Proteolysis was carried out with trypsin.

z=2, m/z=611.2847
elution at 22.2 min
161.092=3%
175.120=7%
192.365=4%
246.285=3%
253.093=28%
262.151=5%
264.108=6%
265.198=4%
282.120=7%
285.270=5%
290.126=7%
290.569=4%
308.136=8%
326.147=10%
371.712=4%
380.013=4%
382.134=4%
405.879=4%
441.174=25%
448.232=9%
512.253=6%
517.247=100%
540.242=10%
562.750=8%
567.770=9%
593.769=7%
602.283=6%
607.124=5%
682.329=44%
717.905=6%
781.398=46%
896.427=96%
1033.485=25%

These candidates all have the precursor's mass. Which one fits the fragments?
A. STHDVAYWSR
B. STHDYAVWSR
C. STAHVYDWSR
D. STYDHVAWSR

A; STHDVAYWSR.

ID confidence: 99%
Peak annotations: [(517.25, "y8(2+)"), (896.43, "y7"), (781.40, "y6"), (682.33, "y5"), (253.09, "internal-HD"), (1033.49, "y8"), (441.17, "b4"), (326.15, "b3"), (540.24, "b5"), (567.77, "y9(2+)"), (448.23, "y3"), (308.14, "b3-H2O"), (175.12, "y1"), (602.28, "precursor-H2O(2+)"), (262.15, "y2"), (161.09, "a2")]